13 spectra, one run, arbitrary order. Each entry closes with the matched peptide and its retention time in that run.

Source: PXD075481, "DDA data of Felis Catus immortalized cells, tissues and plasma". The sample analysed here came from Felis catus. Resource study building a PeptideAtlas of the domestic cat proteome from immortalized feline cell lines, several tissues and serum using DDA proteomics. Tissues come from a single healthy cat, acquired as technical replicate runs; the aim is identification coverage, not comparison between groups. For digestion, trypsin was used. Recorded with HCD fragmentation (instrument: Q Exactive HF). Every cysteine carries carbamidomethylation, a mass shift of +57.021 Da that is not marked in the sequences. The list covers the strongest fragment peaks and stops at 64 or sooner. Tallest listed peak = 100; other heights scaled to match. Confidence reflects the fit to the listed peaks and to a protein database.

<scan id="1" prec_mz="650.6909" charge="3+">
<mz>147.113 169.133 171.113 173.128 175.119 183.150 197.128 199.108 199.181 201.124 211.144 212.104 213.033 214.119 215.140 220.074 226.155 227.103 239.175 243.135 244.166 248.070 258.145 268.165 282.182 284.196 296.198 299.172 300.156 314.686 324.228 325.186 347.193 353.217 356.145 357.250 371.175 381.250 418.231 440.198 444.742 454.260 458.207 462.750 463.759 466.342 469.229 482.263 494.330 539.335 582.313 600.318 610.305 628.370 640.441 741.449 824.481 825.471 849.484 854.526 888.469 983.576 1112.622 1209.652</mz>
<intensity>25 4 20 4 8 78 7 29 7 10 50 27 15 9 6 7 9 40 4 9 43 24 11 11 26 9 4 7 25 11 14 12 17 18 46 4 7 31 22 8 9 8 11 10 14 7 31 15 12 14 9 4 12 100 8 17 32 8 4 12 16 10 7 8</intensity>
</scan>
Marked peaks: y1 147.113; a2 220.074; b2 248.070; y2-18 258.145; internal-GIP 268.165; internal-PLA 282.182; internal-IIG 284.196; y6^2+ 314.686; internal-PII 324.228; y3 347.193; internal-PLAA 353.217; internal-PEE 356.145; internal-CPI 371.175; internal-PIIG 381.250; y4 418.231; b4-18 440.198; b4 458.207; internal-IPEE 469.229; internal-PLAAE 482.263; internal-PIIGI 494.330; internal-PEELI 582.313; b6-18 610.305; y6 628.370; y7 741.449; y8 854.526; y9 983.576; y10 1112.622
Suggested sequence: SCPIIGIPEELIPLAAEK
Reliability: 0.99
Elution time: 115.1 minutes

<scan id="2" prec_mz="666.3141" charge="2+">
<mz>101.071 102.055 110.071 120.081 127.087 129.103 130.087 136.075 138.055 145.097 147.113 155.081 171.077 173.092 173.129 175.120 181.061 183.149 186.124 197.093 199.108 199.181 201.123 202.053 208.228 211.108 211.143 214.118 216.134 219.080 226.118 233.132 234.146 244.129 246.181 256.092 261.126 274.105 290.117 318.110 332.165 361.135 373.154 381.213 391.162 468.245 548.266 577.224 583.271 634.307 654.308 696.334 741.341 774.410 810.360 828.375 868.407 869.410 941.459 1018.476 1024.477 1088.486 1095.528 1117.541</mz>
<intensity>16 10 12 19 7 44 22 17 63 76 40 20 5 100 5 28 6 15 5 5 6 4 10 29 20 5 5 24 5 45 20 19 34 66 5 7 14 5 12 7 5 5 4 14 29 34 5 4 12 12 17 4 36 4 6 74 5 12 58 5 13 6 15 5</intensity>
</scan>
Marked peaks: imm F 120.081; y1-18 129.103; y1-17 130.087; a2 145.097; y1 147.113; b2-18 155.081; b2 173.092; internal-LS-28 173.129; internal-LS 201.123; a3 216.134; internal-AM(+15.99) 219.080; b3-18 226.118; internal-M(+15.99)L-28 233.132; y2 234.146; b3 244.129; internal-SAD-18 256.092; internal-M(+15.99)L 261.126; internal-SAD 274.105; internal-AAM(+15.99) 290.117; internal-AM(+15.99)L 332.165; internal-SSAD 361.135; b4-18 373.154; y3 381.213; b4 391.162; y4 468.245; y5 583.271; parent-64^2+ 634.307; y6 654.308; y7 741.341; y8-18 810.360; y8 828.375; y9 941.459; y10 1088.486; y11-64 1095.528
Suggested sequence: TAAM(+15.99)LSSADSFSK
Reliability: 0.99
Elution time: 23.9 minutes

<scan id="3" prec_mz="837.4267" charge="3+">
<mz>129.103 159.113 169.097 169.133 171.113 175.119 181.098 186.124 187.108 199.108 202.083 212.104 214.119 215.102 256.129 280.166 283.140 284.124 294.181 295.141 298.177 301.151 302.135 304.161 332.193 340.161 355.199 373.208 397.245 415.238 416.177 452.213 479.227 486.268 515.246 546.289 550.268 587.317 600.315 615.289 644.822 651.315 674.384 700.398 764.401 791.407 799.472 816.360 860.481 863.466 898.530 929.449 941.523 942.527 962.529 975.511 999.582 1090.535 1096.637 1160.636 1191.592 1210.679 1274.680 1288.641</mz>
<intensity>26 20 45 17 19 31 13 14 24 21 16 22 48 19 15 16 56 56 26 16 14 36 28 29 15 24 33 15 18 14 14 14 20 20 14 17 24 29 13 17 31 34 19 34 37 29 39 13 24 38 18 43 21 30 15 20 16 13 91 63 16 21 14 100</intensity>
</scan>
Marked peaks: y1 175.119; internal-VPT-18 280.166; internal-DSV-18 284.124; internal-PPV 294.181; internal-VPT 298.177; internal-DSV 302.135; y2 304.161; internal-PNQ 340.161; y3-17 416.177; y4 546.289; b5 600.315; internal-PNQFQ 615.289; y11^2+ 644.822; y5 674.384; y14^2+ 791.407; y7 860.481; b8 929.449; y8 975.511; y9 1090.535; y10 1191.592; y11 1288.641
Suggested sequence: IPNQFQSNPPVPTDDSVKIEER
Reliability: 0.99
Elution time: 33.1 minutes

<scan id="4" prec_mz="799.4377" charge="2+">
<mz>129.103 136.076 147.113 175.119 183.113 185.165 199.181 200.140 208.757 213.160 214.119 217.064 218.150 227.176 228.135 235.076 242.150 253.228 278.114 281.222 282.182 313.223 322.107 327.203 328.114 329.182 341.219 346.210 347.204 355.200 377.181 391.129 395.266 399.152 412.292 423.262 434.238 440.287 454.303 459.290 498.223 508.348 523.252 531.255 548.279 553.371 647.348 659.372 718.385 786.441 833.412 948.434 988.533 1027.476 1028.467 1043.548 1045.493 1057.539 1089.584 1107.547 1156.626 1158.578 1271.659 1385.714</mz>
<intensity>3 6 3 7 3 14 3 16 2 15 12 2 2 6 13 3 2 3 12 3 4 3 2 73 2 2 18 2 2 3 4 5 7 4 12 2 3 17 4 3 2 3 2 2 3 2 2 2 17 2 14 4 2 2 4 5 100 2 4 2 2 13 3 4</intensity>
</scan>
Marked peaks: y1 175.119; a2 185.165; internal-LL-28 199.181; internal-NL-28 200.140; b2 213.160; internal-VN 214.119; internal-LL 227.176; internal-NL 228.135; b3 327.203; internal-PDD 328.114; internal-NLL 341.219; y3 347.204; internal-PDDA 399.152; a4 412.292; b4-17 423.262; y4 434.238; b4 440.287; internal-PDDAV 498.223; y10^2+ 523.252; y5-17 531.255; y5 548.279; b5 553.371; y6 647.348; y7 718.385; y8 833.412; y9 948.434; y10-18 1027.476; y10-17 1028.467; y10 1045.493; y11 1158.578; y12 1271.659; y13 1385.714
Suggested sequence: IVNLLPDDAVNSATR
Reliability: 0.99
Further peaks fit a co-eluting peptide: SSM(+15.99)SVTSLEAELQAK (2+), giving y1 147.113; y2 218.150; b3 322.107; y3 346.210; y4 459.290; y6 659.372; y9 988.533; y10 1089.584
Elution time: 37.4 minutes

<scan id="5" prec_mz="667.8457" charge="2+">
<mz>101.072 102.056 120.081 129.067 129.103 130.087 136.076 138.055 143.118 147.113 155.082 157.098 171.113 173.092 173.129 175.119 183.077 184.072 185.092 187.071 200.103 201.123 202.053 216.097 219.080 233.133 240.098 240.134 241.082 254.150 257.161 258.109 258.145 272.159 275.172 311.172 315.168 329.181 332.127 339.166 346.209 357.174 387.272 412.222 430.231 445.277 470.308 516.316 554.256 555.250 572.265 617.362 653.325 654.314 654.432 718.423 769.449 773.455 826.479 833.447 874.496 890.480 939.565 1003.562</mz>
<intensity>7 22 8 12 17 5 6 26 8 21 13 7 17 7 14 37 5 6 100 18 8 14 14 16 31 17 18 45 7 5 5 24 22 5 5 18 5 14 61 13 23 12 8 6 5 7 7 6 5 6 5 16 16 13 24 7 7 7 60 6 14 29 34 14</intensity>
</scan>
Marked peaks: a2 157.098; y1 175.119; b2 185.092; y2-17 257.161; b3 332.127; internal-LGDA 357.174; y3 387.272; y4-64 470.308; y6-64 654.432; y6 718.423; y8-64 826.479; y7 833.447; y8 890.480; y9-64 939.565; y9 1003.562
Suggested sequence: (+42.01)-AAM(+15.99)LGDAIM(+15.99)LVR
Reliability: 0.99
Elution time: 60.5 minutes

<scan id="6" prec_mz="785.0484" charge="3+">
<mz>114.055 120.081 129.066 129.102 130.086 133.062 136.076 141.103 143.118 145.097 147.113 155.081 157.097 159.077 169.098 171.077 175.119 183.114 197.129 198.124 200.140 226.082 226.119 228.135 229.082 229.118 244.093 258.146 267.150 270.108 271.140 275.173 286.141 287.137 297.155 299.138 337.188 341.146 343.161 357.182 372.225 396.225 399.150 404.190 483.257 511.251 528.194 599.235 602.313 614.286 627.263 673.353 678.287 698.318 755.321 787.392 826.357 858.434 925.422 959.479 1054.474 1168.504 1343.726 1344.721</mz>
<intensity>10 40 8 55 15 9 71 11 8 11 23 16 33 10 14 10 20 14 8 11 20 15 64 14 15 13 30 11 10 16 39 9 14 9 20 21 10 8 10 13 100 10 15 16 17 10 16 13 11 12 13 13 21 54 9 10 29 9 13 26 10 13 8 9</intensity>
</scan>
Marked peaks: y1-18 129.102; y1-17 130.086; a2 141.103; y1 147.113; b2 169.098; a3 198.124; b3 226.119; y2-17 258.146; internal-PGD 270.108; y2 275.173; internal-TAN 287.137; b4 341.146; internal-VEN 343.161; y3 372.225; internal-PGDE 399.150; y4-18 483.257; internal-PGDEE 528.194; b6 599.235; y5 602.313; internal-PGDEEV 627.263; y6 673.353; y7 787.392; b8 826.357; y8 858.434; b9 925.422; y9 959.479; b10 1054.474; b11 1168.504
Suggested sequence: APGDEEVQVENLITANATEPQK
Reliability: 0.99
Elution time: 53.3 minutes

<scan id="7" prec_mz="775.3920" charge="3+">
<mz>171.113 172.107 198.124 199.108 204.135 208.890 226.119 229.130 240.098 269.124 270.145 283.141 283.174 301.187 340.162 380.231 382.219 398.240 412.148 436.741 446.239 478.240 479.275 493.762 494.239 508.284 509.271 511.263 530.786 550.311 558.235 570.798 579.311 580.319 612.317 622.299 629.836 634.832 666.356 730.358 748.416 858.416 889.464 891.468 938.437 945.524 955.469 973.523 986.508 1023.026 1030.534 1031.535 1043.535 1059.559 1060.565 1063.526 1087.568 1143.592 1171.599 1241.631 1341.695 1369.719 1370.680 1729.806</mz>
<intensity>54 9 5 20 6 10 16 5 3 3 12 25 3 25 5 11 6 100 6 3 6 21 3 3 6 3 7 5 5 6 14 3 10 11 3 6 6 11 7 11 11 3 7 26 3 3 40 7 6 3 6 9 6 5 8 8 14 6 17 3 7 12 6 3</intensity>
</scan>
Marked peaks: a2 171.113; internal-PQ-28 198.124; b2 199.108; y2 204.135; internal-PQ 226.119; internal-GGPG 269.124; internal-PQG 283.141; y3 301.187; internal-PQGG 340.162; y4-18 380.231; internal-PQR 382.219; y4 398.240; y9-64^2+ 446.239; y9^2+ 478.240; internal-PPQR 479.275; internal-PQGGPG 494.239; y5-17 509.271; internal-PQRPA 550.311; internal-PQGM(+15.99)Q 558.235; b5 580.319; b13-18^2+ 612.317; y7-64 666.356; y7 730.358; b7 748.416; y8 858.416; y9-64 891.468; y9-17 938.437; a9 945.524; y9 955.469; b9 973.523; y21-64^2+ 1031.535; y21^2+ 1063.526; b11 1087.568; b13 1241.631
Suggested sequence: TPPQRPAPQGGPGQPQGM(+15.99)QPPGK
Reliability: 0.99
Elution time: 16.2 minutes

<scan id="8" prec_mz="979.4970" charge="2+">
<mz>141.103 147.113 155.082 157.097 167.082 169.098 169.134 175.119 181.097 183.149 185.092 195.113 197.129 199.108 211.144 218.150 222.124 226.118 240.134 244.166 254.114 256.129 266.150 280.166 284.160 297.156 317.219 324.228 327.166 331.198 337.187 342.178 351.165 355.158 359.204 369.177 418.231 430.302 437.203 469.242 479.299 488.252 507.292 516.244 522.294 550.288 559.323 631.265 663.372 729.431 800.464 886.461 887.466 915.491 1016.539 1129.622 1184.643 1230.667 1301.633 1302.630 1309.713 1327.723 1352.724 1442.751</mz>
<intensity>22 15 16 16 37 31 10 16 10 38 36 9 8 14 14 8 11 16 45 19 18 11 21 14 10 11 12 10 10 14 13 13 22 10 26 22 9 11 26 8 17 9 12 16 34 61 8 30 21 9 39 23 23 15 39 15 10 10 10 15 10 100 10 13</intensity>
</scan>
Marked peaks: y1 175.119; b2-18 222.124; b2 240.134; y3-17 342.178; b3-18 351.165; y3 359.204; b3 369.177; a4 488.252; b4 516.244; y5 559.323; y7 729.431; y8 800.464; y9 915.491; y10 1016.539; y11 1129.622; y12 1230.667; y13-18 1309.713; y13 1327.723; y14 1442.751
Suggested sequence: (-17.03)-QKEFDPTITDAGLSLPSR
Reliability: 0.99
Elution time: 48.7 minutes

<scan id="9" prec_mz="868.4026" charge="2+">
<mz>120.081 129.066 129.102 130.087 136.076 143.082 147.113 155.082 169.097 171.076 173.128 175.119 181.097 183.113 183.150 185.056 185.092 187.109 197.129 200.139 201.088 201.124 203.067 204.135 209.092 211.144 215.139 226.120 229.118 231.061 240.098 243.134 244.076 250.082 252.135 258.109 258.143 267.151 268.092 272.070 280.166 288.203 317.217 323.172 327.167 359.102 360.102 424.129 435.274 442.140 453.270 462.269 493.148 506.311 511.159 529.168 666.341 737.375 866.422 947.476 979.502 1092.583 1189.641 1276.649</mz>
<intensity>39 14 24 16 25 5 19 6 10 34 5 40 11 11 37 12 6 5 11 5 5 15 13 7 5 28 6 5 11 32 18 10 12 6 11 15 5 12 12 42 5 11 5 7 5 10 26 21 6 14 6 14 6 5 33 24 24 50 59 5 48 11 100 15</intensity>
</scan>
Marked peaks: imm F 120.081; y1 175.119; internal-PL-28 183.150; internal-SP 185.092; internal-EA 201.088; internal-PL 211.144; internal-LE-28 215.139; internal-LE 243.134; a2 244.076; b2 272.070; y2 288.203; b3 359.102; y3 435.274; b4-18 442.140; internal-PLLE 453.270; y4 506.311; b5-18 529.168; y5 666.341; y6 737.375; y7 866.422; y8 979.502; y9 1092.583; y10 1189.641
Suggested sequence: (-17.03)-QCSTSPLLEACAFLR
Reliability: 0.99
Elution time: 87.9 minutes

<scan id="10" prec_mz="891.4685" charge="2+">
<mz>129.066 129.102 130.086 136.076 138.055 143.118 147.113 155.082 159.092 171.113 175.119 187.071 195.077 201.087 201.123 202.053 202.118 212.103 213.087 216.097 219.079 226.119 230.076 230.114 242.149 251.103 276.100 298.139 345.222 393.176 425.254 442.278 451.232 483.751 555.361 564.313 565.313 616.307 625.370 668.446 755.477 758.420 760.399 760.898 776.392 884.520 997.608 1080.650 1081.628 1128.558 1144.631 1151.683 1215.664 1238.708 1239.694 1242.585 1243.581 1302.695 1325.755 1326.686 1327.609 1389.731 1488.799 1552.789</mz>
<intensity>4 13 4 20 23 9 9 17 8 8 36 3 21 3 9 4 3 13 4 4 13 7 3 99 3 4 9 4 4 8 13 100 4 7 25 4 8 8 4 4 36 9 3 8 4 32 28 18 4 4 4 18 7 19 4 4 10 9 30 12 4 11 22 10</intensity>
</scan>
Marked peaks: imm Y 136.076; internal-GI-28 143.118; internal-PG 155.082; internal-GI 171.113; y1 175.119; internal-SL 201.123; a2 202.118; b2-18 212.103; b2-17 213.087; internal-AM(+15.99) 219.079; b2 230.114; internal-YS 251.103; y3 345.222; b3 393.176; y4-17 425.254; y4 442.278; y5 555.361; y10-17^2+ 564.313; y6 668.446; y7 755.477; y8 884.520; y9 997.608; y10 1144.631; y11-64 1151.683; y11 1215.664; y12-64 1238.708; y12 1302.695; y13 1389.731; y14-64 1488.799; y14 1552.789
Suggested sequence: TQYSSAM(+15.99)LESLLPGIR
Reliability: 0.99
Elution time: 107.2 minutes

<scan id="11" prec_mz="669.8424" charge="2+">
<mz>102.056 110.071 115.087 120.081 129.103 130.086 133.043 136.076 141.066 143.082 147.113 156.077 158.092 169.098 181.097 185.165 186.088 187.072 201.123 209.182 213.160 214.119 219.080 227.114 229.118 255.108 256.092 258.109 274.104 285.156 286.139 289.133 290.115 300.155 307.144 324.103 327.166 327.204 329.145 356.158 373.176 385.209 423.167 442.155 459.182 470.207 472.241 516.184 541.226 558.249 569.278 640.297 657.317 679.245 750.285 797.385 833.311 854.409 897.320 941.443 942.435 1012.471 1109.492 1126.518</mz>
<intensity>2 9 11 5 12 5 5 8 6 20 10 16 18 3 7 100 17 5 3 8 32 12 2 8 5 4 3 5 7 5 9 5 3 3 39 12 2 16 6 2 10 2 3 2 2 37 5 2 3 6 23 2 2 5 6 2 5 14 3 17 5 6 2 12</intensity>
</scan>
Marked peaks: imm E 102.056; y1-18 129.103; y1-17 130.086; imm C(cam) 133.043; imm Y 136.076; y1 147.113; internal-NA-28 158.092; a2 185.165; internal-NA 186.088; internal-GE 187.072; internal-EV-28 201.123; b2 213.160; internal-VN 214.119; internal-EV 229.118; internal-SGE-18 256.092; internal-SGE 274.104; internal-VNA 285.156; internal-GEV 286.139; y2-18 289.133; y2-17 290.115; y2 307.144; internal-YC 324.103; b3 327.204; internal-GEVV 385.209; internal-VYC 423.167; y3 470.207; y4 569.278; y6 797.385; y7 854.409; y8 941.443; y9 1012.471; y10-17 1109.492; y10 1126.518
Suggested sequence: LVNASGEVVYCK
Reliability: 0.99
Elution time: 24.9 minutes

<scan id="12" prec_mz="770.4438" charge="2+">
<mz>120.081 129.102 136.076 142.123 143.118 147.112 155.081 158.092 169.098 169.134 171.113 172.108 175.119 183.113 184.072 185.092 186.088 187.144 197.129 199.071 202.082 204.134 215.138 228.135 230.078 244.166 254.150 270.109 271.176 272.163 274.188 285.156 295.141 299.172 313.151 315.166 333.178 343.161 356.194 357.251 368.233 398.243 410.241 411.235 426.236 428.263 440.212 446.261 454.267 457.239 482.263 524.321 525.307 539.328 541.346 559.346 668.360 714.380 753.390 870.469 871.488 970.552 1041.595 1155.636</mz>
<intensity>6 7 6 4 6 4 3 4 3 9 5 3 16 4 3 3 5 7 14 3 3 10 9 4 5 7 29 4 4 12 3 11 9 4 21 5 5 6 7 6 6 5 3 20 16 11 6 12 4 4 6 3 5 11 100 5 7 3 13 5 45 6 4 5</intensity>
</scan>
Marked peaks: y1-18 129.102; y1 147.112; a2 187.144; b2-18 197.129; y2 204.134; b2 215.138; a3 244.166; b3-18 254.150; b3 272.163; internal-GLN 285.156; internal-PSQ-18 295.141; internal-LNA 299.172; internal-PSQ 313.151; y3-18 315.166; y3 333.178; internal-GLNA 356.194; internal-LNAV 398.243; internal-PSQI 426.236; y4 446.261; b5-17 482.263; y5 559.346; internal-PSQILE 668.360; y8 871.488; y9 970.552; y10 1041.595; y11 1155.636
Suggested sequence: LTGLNAVPSQILEGK
Reliability: 0.99
Elution time: 45.6 minutes

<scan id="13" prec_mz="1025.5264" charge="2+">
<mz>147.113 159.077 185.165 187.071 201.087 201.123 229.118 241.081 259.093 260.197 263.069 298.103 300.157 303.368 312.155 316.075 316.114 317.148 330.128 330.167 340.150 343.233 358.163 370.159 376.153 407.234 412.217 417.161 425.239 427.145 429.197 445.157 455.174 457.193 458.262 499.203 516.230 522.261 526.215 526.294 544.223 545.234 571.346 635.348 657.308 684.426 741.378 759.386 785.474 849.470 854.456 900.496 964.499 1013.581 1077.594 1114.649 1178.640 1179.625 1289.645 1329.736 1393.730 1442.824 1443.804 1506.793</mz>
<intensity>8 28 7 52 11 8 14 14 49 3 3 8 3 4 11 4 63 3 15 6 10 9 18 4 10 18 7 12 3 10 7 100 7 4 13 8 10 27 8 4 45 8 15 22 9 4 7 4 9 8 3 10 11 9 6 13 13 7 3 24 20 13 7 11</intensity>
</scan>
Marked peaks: y1 147.113; a2 159.077; b2 187.071; internal-AE 201.087; internal-IS 201.123; internal-EV 229.118; internal-EE-18 241.081; internal-EE 259.093; y2 260.197; internal-DM(+15.99) 263.069; b3-18 298.103; internal-TID-18 312.155; b3 316.114; internal-SQT 317.148; internal-AEE 330.128; internal-TID 330.167; internal-EEV-18 340.150; y3-64 343.233; internal-EEV 358.163; internal-IDM(+15.99) 376.153; y3 407.234; a4 417.161; b4-18 427.145; internal-AEEV 429.197; b4 445.157; y4-64 458.262; a5 516.230; y4 522.261; b5-18 526.215; b5 544.223; y5-64 571.346; y5 635.348; b6 657.308; y6-64 684.426; y7-64 785.474; y7 849.470; y8 964.499; y9-64 1013.581; y9 1077.594; y10 1178.640; y11-17 1289.645; y12-64 1329.736; y12 1393.730; y13 1506.793
Suggested sequence: DAEEVISQTIDTIIDM(+15.99)IK
Reliability: 0.99
Elution time: 126.2 minutes